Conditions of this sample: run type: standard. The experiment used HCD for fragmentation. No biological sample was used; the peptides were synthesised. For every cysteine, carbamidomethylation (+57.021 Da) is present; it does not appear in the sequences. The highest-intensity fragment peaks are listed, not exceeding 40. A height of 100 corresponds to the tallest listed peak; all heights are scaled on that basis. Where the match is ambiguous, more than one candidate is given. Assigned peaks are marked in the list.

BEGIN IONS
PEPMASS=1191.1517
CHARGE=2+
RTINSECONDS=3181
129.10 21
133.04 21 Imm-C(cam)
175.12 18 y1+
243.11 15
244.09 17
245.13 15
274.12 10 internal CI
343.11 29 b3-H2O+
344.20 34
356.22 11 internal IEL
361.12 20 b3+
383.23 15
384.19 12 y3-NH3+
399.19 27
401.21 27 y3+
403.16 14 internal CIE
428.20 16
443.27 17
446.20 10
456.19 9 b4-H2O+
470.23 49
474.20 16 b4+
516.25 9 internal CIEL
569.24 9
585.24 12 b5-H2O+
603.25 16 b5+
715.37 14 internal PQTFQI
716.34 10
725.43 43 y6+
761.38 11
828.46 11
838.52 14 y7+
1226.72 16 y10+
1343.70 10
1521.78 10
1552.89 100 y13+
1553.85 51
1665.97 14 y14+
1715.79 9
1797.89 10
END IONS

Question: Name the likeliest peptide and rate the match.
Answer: EACIELLPQTFQILPKVPER, probability 99%

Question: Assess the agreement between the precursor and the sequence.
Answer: m/z calculated: 1191.1485. Resulting error: +2.7 ppm.

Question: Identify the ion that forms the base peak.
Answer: The identity of the m/z 1552.89 peak is y13+: the last 13 residues (PQTFQILPKVPER), charge 1+.